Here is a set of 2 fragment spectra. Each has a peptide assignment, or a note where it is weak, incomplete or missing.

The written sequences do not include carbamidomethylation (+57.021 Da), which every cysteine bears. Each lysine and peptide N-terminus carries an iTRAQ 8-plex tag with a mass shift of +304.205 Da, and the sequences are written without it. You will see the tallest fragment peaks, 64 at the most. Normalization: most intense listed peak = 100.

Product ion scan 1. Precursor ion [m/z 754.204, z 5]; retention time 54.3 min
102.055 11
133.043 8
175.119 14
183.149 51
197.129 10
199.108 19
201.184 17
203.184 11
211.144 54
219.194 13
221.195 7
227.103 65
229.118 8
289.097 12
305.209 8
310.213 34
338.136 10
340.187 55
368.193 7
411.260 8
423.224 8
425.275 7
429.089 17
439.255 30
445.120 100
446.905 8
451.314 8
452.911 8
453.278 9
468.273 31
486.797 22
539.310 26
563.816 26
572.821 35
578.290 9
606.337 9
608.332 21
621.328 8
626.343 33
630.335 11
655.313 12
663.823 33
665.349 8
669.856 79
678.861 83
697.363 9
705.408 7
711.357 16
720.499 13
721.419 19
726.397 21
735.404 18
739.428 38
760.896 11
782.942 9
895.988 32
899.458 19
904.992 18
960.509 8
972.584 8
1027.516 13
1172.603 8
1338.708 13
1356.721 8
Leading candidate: not identified
Precursor neutral mass: 3765.984 Da

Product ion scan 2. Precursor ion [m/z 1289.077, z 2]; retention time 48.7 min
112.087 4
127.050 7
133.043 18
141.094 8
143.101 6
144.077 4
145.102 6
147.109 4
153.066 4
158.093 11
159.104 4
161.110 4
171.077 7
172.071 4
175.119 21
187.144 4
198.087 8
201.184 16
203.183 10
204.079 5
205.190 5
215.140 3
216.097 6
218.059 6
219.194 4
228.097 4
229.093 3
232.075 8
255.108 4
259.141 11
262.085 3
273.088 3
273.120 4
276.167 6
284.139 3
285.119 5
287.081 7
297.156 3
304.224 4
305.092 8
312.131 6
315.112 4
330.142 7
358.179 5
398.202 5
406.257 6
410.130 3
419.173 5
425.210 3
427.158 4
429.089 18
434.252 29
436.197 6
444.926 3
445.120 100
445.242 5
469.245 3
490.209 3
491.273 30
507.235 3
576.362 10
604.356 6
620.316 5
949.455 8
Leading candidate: EGICGSCAM(ox)NIN(deam)GGNTLACTR
Match confidence: 0.80
Could also be: EGICGSCAM(ox)N(deam)INGGNTLACTR - 0.10
Precursor neutral mass: 2576.139 Da
Fragment matches (first sequence): R-NH3 immonium = 112.087, C(cam) immonium = 133.043, y1-NH3+ = 158.093, y1+ = 175.119, internal GGN = 229.093, internal GNT-H2O = 255.108, y2-NH3+ = 259.141, internal GNT = 273.120, y2+ = 276.167, internal CGS-H2O = 287.081, internal CGS = 305.092, internal GGNT = 330.142, a1+ = 406.257, y3-NH3+ = 419.173, b1+ = 434.252, y3+ = 436.197, y4-NH3+ = 490.209, b2+ = 491.273, y4+ = 507.235, a3+ = 576.362, b3+ = 604.356, y5+ = 620.316, y9+ = 949.455

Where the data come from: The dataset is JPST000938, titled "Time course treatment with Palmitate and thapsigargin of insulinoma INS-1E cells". Taxonomy: Rattus rattus. The peptides result from digestion with trypsin. Fragment spectra were generated by HCD and measured on LTQ Orbitrap Velos.